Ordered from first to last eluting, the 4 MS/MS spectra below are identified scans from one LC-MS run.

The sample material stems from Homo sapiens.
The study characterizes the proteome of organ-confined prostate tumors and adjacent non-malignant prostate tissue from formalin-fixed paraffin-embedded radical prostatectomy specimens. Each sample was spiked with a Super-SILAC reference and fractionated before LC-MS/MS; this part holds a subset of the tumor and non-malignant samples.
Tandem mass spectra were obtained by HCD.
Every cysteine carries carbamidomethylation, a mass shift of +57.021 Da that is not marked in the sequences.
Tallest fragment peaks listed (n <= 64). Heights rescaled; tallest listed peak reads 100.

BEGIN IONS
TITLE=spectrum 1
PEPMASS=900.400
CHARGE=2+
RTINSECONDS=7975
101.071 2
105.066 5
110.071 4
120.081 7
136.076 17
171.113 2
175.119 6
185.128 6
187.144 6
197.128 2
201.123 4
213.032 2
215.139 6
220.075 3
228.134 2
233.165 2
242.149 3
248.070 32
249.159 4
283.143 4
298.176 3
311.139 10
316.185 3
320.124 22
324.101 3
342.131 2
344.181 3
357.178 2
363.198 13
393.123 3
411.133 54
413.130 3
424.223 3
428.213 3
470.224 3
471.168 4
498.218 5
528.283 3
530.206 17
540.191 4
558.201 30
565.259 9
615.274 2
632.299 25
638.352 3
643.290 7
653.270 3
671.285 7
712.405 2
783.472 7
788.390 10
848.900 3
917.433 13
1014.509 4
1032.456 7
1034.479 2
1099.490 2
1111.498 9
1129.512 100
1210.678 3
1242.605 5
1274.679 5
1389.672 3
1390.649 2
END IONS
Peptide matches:
#1 SCYFIPN[Deamidated]EGVPGDSTR (0.99)
Molecular formula: C77H114N20O28S | From protein: Beta-microseminoprotein (MSMB, P08118)
What each peak is: 120.08: F immonium | 136.08: Y immonium | 175.12: y1 | 197.13: internal VP | 220.08: a2 | 248.07: b2 | 283.14: internal YF-CO | 311.14: internal YF | 324.10: internal CY | 342.13: internal PN[Deamidated]E | 363.20: y3 | 393.12: b3-H2O | 411.13: b3 | 424.22: internal YFI | 471.17: internal CYF | 498.22: internal PN[Deamidated]EGV | 530.21: a4 | 540.19: b4-H2O | 558.20: b4 | 565.26: y11++ | 615.27: y6-NH3 | 632.30: y6 | 643.29: a5 | 653.27: b5-H2O | 671.29: b5 | 788.39: y8 | 917.43: y9 | 1032.46: y10 | 1111.50: y11-H2O | 1129.51: y11 | 1242.61: y12 | 1389.67: y13

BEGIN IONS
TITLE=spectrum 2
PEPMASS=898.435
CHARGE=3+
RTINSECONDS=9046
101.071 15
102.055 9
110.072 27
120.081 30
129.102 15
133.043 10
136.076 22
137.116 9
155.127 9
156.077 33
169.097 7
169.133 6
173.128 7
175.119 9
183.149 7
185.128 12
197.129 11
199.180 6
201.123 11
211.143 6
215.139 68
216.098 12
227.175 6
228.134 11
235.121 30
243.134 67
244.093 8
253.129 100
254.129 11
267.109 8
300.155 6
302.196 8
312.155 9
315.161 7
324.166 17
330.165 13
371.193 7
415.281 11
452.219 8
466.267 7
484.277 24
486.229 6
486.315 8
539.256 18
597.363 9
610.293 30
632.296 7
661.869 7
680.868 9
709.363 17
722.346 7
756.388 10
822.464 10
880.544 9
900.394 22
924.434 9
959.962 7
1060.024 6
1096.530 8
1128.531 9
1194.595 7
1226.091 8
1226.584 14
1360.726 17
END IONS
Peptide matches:
#1 IESSSASLAN[Deamidated]GHTLDLNCLVASQAPH (0.95)
Molecular formula: C112H181N33O42S | From protein: Basement membrane-specific heparan sulfate proteoglycan core protein (HSPG2, P98160)
What each peak is: 101.07: Q immonium | 102.06: E immonium | 110.07: H immonium | 133.04: C(cam) immonium | 156.08: y1 | 169.10: internal AP | 173.13: internal SL-CO | 185.13: internal LA | 201.12: internal SL | 215.14: a2 | 216.10: internal SQ | 228.13: internal LN | 235.12: y2-H2O | 243.13: b2 | 244.09: internal AN[Deamidated]G | 253.13: y2 | 300.16: internal LAN[Deamidated] | 312.16: b3-H2O | 324.17: y3 | 330.17: b3 | 452.22: y4 | 539.26: y5 | 610.29: y6 | 709.36: y7 | 924.43: y17++ | 959.96: y18++ | 1060.02: y20++ | 1096.53: y10 | 1226.09: y24++ | 1226.58: y24++ 13C

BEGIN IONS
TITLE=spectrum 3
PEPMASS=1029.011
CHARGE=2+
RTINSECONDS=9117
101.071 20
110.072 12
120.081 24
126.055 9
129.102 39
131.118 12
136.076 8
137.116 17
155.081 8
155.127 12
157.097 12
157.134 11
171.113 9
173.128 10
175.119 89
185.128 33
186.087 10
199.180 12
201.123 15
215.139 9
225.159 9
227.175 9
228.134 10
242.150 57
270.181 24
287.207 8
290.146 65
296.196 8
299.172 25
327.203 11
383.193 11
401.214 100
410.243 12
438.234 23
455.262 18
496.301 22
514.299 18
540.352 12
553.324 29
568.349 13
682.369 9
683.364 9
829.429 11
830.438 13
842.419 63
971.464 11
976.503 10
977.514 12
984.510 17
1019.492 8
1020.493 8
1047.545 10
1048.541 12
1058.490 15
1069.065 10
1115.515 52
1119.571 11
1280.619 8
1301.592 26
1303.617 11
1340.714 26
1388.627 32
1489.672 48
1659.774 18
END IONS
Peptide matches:
#1 GVLQGITSWGSEPCALPER (0.99)
Molecular formula: C89H141N25O29S | From protein: Prostate-specific antigen (KLK3, P07288)
What each peak is: 101.07: Q immonium | 129.10: a2 | 157.10: b2 | 157.13: internal AL-CO | 171.11: internal GI | 175.12: y1 | 185.13: internal AL | 186.09: internal QG | 215.14: internal IT | 242.15: internal LQ | 270.18: b3 | 299.17: internal LQG | 401.21: y3 | 438.23: b5-NH3 | 455.26: b5 | 514.30: y4 | 540.35: a6 | 568.35: b6 | 842.42: y7 | 971.46: y8 | 1020.49: p-NH3++ | 1058.49: y9 | 1115.52: y10 | 1301.59: y11 | 1388.63: y12 | 1489.67: y13 | 1659.77: y15

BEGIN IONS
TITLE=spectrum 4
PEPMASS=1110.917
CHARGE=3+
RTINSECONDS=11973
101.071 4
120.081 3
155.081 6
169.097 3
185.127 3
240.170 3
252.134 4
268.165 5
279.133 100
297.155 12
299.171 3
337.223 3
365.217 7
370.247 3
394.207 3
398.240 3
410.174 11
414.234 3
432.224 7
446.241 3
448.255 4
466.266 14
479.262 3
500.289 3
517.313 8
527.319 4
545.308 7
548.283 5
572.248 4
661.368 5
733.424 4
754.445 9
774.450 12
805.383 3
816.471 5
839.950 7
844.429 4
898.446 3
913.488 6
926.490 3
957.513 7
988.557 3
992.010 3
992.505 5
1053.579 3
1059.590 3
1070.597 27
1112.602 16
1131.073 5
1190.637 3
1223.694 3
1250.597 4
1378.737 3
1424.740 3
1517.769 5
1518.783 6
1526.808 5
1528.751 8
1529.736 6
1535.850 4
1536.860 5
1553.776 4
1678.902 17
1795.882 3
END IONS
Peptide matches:
#1 PAQPPGPAQILPPGLTPGLPYPHQTPQGLMPY (0.90)
Molecular formula: C156H236N38O41S | From protein: Serrate RNA effector molecule homolog (SRRT, Q9BXP5)
What each peak is: 101.07: Q immonium | 155.08: internal PG | 169.10: b2 | 252.13: internal PPG | 268.17: internal PGL | 279.13: y2 | 297.16: b3 | 299.17: internal QGL | 365.22: internal LPPG | 394.21: b4 | 410.17: y3 | 466.27: internal PPGLT | 548.28: b6 | 805.38: y7 | 844.43: b9 | 898.45: y16++ | 957.51: b10 | 1053.58: b11-NH3 | 1070.60: b11 | 1131.07: y21++ | 1250.60: y11-H2O | 1526.81: b30++ | 1535.85: b16 | 1536.86: b16 13C | 1795.88: y16